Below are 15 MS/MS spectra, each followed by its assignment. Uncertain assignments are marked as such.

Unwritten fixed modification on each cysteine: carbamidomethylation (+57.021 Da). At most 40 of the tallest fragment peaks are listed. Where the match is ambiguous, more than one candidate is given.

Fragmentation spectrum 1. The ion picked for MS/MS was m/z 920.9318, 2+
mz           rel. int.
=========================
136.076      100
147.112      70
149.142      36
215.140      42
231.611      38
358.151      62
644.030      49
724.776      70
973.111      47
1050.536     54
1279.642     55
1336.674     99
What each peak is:
- 147.112: y1
- 1050.536: y9
- 1279.642: y12
- 1336.674: y13
- 358.151: b3
- 136.076: imm Y
Best candidate: GWNM(+15.99)GGTAQELYEAGIK
Est. probability: 90%
Explained intensity: 61%

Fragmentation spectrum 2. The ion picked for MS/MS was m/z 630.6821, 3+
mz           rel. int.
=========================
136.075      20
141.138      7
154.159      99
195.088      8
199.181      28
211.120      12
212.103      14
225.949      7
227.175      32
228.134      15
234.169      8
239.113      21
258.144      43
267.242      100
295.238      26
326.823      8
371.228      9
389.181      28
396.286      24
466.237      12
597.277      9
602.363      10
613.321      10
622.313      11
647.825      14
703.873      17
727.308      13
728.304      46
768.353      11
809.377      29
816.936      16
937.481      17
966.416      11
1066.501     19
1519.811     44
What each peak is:
- 466.237: y4
- 809.377: y7
- 937.481: y8
- 1066.501: y9
- 703.873: y12^2
- 1519.811: y13
- 816.936: y14^2
- 258.144: b3
- 371.228: b4
- 136.075: imm Y
Best candidate: SGIIILNLEKDEVYAGR
Est. probability: 90%
Explained intensity: 28%

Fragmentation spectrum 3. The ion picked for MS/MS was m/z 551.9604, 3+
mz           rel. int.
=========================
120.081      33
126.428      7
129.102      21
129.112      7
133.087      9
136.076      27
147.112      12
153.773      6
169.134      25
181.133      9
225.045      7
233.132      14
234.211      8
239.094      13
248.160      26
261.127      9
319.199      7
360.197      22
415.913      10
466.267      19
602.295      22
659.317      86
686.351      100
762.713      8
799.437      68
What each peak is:
- 147.112: y1
- 248.160: y2
- 319.199: y3
- 466.267: y4
- 686.351: y6
- 799.437: y7
- 261.127: b2
- 360.197: b3
- 602.295: b6
- 659.317: b7
- 129.102: y1-18
- 233.132: a2
- 120.081: imm F
- 136.076: imm Y
Best candidate: M(+15.99)IVQGGGPVLGYFATK
Est. probability: 99%
Explained intensity: 81%

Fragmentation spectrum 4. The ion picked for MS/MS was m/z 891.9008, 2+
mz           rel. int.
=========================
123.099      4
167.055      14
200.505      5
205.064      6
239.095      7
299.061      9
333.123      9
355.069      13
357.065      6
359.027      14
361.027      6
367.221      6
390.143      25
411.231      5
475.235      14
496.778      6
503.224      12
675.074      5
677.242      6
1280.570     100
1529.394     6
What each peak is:
- 1280.570: y12
- 333.123: b3
- 390.143: b4
- 503.224: b5
- 475.235: a5
- 205.064: internal-M(+15.99)G
Best candidate: NAM(+15.99)GIPSEEYAASNNAK
Est. probability: 60%

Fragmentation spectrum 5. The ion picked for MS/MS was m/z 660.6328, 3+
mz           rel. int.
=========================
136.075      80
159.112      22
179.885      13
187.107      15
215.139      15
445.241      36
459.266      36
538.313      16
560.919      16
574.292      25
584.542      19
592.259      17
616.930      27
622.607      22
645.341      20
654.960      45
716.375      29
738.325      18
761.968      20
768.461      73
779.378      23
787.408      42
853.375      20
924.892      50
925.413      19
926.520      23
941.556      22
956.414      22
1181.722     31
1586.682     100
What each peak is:
- 187.107: y3^2
- 574.292: y5
- 654.960: precursor-17^3
Best candidate: VDEDFTQSNDIAASNPEK
Est. probability: 60%

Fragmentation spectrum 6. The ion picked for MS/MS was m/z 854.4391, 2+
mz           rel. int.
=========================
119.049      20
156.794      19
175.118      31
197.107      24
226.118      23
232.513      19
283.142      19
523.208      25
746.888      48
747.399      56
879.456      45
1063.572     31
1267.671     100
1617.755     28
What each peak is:
- 175.118: y1
- 879.456: y7
- 1063.572: y9
- 1267.671: y11
- 746.888: y13^2
- 226.118: internal-PQ
Best candidate: NTPQGFAITEFLVDR
Est. probability: 90%
Explained intensity: 57%

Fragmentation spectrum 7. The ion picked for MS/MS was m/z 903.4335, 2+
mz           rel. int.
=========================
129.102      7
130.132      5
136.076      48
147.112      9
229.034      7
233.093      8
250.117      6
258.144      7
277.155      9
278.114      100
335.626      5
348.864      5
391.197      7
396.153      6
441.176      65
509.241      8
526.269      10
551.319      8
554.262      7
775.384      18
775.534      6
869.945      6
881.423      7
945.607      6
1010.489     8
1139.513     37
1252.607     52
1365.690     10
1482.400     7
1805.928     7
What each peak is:
- 147.112: y1
- 551.319: y4
- 881.423: y7
- 1010.489: y8
- 1139.513: y9
- 1252.607: y10
- 1365.690: y11
- 278.114: b2
- 441.176: b3
- 554.262: b4
- 129.102: y1-18
- 258.144: y2-17
- 250.117: a2
- 526.269: a4
- 277.155: internal-YL
- 391.197: internal-NYL
- 136.076: imm Y
Best candidate: YNYLIEEDNTYIQK
Est. probability: 99%
Explained intensity: 81%

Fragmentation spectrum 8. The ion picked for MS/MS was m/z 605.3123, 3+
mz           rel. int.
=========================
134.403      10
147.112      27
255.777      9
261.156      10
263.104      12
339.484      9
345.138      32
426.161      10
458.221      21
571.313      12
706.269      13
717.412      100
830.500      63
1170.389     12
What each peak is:
- 147.112: y1
- 717.412: y6
- 830.500: y7
- 263.104: b2
- 706.269: b7-18
- 345.138: internal-TNE
- 458.221: internal-LTNE
Best candidate: FDSGTTDFLLTNEILK
Est. probability: 90%
Explained intensity: 79%

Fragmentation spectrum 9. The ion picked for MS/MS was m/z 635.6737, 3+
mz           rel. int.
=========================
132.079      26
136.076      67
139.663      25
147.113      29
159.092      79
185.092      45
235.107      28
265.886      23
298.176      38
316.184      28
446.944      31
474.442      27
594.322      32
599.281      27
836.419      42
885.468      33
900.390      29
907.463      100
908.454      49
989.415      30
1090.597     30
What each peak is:
- 147.113: y1
- 594.322: y6
- 836.419: y8
- 907.463: y9
- 316.184: b3
- 885.468: b8
- 185.092: b2-18
- 298.176: b3-18
- 235.107: internal-SF
Best candidate: TTLVLDQNLANQGSFGVK
Est. probability: 90%
Explained intensity: 46%

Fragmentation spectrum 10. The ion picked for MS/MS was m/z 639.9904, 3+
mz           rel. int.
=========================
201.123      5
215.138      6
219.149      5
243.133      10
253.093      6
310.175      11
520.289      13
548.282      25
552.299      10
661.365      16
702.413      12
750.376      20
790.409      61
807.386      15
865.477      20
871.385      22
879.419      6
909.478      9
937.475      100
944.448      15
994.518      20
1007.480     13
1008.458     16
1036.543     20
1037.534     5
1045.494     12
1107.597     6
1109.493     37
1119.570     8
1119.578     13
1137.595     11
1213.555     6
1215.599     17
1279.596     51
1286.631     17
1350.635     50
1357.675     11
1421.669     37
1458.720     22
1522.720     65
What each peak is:
- 750.376: y7
- 879.419: y8
- 1007.480: y10
- 548.282: y5-17
- 201.123: a2
Best candidate: IDEANAALLGAEGQFEAAK
Est. probability: 60%

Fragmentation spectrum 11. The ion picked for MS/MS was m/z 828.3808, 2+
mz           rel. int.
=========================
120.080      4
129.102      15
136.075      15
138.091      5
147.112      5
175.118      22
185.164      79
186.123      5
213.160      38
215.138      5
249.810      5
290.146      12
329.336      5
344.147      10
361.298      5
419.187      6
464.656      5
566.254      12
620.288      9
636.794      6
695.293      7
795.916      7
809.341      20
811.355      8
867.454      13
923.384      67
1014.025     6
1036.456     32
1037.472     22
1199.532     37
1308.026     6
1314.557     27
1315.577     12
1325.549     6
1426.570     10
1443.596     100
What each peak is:
- 175.118: y1
- 290.146: y2
- 419.187: y3
- 566.254: y4
- 695.293: y5
- 809.341: y6
- 923.384: y7
- 1036.456: y8
- 1199.532: y9
- 1314.557: y10
- 1443.596: y11
- 213.160: b2
- 620.288: b5
- 1426.570: y11-17
- 185.164: a2
- 344.147: internal-VED
- 120.080: imm F
- 136.075: imm Y
Best candidate: IVEDYLNNEFEDR
Est. probability: 99%
Explained intensity: 78%

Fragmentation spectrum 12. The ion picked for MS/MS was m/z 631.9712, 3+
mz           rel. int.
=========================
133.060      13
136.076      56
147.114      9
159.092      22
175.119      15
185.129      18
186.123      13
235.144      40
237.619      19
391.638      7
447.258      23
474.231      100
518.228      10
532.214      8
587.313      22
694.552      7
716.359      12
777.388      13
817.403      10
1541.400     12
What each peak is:
- 175.119: y1
- 474.231: y4
- 237.619: y4^2
- 587.313: y5
- 716.359: y6
- 817.403: y7
- 518.228: b5-17
- 235.144: a2
- 136.076: imm Y
- 159.092: imm W
Best candidate: YVNGTWLDQTEIPSDR
Est. probability: 90%
Explained intensity: 71%

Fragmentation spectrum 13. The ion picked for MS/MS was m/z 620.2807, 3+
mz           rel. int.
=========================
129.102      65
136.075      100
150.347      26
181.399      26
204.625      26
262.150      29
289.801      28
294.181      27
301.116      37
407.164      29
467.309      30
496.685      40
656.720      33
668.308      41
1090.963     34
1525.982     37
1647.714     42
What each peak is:
- 294.181: y2
- 668.308: y5
- 129.102: y1-18
Best candidate: KAQFDTQENENEMFK
Est. probability: 60%

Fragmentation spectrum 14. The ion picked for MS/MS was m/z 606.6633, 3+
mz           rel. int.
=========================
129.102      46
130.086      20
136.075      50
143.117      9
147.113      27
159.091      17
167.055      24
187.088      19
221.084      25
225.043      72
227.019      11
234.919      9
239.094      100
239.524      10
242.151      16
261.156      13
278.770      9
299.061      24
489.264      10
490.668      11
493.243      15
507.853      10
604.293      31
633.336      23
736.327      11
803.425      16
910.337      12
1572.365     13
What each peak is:
- 147.113: y1
- 261.156: y2
- 489.264: y4
- 604.293: y5
- 633.336: b5
- 129.102: y1-18
- 130.086: y1-17
- 136.075: imm Y
Best candidate: KNLNYIGLGQLDLDNK
Est. probability: 90%
Explained intensity: 34%

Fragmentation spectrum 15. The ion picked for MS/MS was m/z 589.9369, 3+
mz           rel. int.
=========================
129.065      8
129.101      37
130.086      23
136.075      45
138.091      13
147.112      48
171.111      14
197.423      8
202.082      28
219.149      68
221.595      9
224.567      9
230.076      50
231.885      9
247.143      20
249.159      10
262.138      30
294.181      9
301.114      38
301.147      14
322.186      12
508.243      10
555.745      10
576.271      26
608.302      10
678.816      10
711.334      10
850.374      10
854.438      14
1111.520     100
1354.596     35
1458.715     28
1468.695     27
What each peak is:
- 147.112: y1
- 262.138: y2
- 854.438: y7
- 1111.520: y9
- 1354.596: y12
- 230.076: b2
- 301.114: b3
- 129.101: y1-18
- 130.086: y1-17
- 202.082: a2
- 129.065: internal-GA
- 171.111: internal-LG
Best candidate: NDALGADPCHLINDDK
Est. probability: 90%
Explained intensity: 54%

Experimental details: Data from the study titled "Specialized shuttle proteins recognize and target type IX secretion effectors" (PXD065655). Taxon: Flavobacterium johnsoniae. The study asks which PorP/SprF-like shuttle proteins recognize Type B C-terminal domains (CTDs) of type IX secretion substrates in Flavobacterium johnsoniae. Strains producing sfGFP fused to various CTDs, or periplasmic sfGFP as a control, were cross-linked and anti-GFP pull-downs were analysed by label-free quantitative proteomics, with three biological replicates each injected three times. Cells cross-linked with DSSO, lysed in DDM, anti-GFP agarose pull-down, short SDS-PAGE stacking, in-gel trypsin digest; nanoLC C18 50 cm, Q Exactive Plus, data-dependent top-10 HCD, label-free quantification. Digestion protease: trypsin. The instrument used was Q Exactive Plus. Peaks come from MaxQuant's processed lists, in which most multiply charged fragments are given as 1+.